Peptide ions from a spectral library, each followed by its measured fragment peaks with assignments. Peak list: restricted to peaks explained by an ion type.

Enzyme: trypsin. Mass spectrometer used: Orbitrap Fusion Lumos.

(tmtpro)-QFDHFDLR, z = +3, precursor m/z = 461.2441
110.071 41 imm(H)
120.081 21 imm(F)
175.119 17 y1
253.093 6 int(DH)
288.202 100 y2
305.214 8 intact tag
344.182 12 y5^2
400.160 11 int(FDH)
403.228 16 y3
405.279 6 a1
416.717 14 b4^2
433.274 41 b1
515.189 3 int(DHFD)
547.763 16 b6^2
550.297 24 y4
552.346 3 a2
563.316 3 b2-NH3
580.341 8 b2
687.355 28 y5
695.368 47 b3
785.355 2 y6-NH3
802.383 11 y6
931.441 2 y7-H2O
949.452 13 y7
Match probability: 99%

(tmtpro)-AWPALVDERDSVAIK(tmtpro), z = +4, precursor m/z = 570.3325
159.091 16 imm(W)
282.705 5 y2^2
305.215 13 intact tag
376.252 42 b1
451.320 100 y1
534.337 10 a2
562.330 83 b2
564.405 25 y2
611.360 35 y8^2
635.441 11 y3
668.872 25 y9^2
718.404 31 y10^2
729.395 10 b10^2
730.420 33 b4
772.906 17 b11^2
773.410 20 b11^2 13C
774.945 24 y11^2
810.470 22 y12^2
822.439 17 b12^2
822.936 20 b12^2 13C
857.958 16 b13^2
Match probability: 99%

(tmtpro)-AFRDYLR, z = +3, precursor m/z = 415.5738
120.080 36 imm(F)
175.119 98 y1
251.102 7 int(DY-CO)
271.176 11 y2-NH3
279.097 5 int(DY)
288.202 19 y2
305.214 16 intact tag
348.255 17 a1
353.187 10 y5-NH3^2
376.251 74 b1
397.727 69 b4^2
426.722 11 y6-NH3^2
451.265 100 y3
479.259 42 b5^2
566.292 68 y4
705.367 31 y5-NH3
777.421 5 b4-NH3
852.434 71 y6-NH3
Match probability: 98%